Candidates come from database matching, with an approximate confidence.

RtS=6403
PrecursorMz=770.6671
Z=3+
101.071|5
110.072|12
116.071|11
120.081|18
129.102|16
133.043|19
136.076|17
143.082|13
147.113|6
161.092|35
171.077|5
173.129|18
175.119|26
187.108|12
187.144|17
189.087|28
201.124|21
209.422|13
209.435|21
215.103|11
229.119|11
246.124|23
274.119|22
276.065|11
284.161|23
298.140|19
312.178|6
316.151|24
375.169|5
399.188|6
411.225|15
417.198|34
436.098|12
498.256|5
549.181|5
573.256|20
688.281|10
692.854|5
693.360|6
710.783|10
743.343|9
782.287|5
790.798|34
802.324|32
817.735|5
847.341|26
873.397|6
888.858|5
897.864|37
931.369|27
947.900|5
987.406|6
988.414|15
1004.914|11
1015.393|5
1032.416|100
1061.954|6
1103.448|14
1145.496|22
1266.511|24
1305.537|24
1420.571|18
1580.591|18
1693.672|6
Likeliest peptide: TSLDVTLC(+57.02)DC(+57.02)ITENDC(+57.02)THR 99%
Elemental formula: C90H148N28O37S3
Precursor error: +3.1 ppm
Matched intensity: 72%
Backbone bonds with an ion: 16 of 18
Measured neutral mass: 2308.979 Da
Order not fixed by the main ion series: T1-S2, C16-T17
Fragment matches: y(1) = 175.119 | y(2) = 312.178 | y(4) = 573.256 | y(5) = 688.281 | y(6) = 802.324 | y(7) = 931.369 | y(8) = 1032.416 | y(9) = 1145.496 | y(10) = 1305.537 | y(11) = 1420.571 | y(11) 2+ = 710.783 | y(12) = 1580.591 | y(12) 2+ = 790.798 | y(13) = 1693.672 | y(13) 2+ = 847.341 | y(14) 2+ = 897.864 | y(16) 2+ = 1004.914 | b(2) = 189.087 | b(4) = 417.198 | y(8)-NH3 = 1015.393 | y(12)-NH3 2+ = 782.287 | y(14)-H2O 2+ = 888.858 | b(2)-H2O = 171.077 | b(3)-H2O = 284.161 | b(4)-H2O = 399.188 | b(5)-H2O = 498.256 | a(2) = 161.092 | int SL-CO = 173.129 | int DV-CO = 187.108 | int SL = 201.124 | int DV = 215.103 | int LD = 229.119 | int C(+57.02)D = 276.065 | int SLD-H2O = 298.140 | int SLD = 316.151 | int TLC(+57.02) = 375.169 | int C(+57.02)DC(+57.02) = 436.098 | int LC(+57.02)DC(+57.02) = 549.181 | imm H = 110.072 | imm C(cam) = 133.043

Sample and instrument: The sample material stems from Homo sapiens. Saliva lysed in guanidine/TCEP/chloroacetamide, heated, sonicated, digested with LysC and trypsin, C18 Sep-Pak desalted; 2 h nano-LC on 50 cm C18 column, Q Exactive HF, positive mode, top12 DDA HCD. Sample conditions: material: stimulated saliva; extract: LysC and trypsin digest; method: nano-LC C18 reversed phase, Q Exactive HF, top12 DDA HCD. Fragmentation was done with HCD.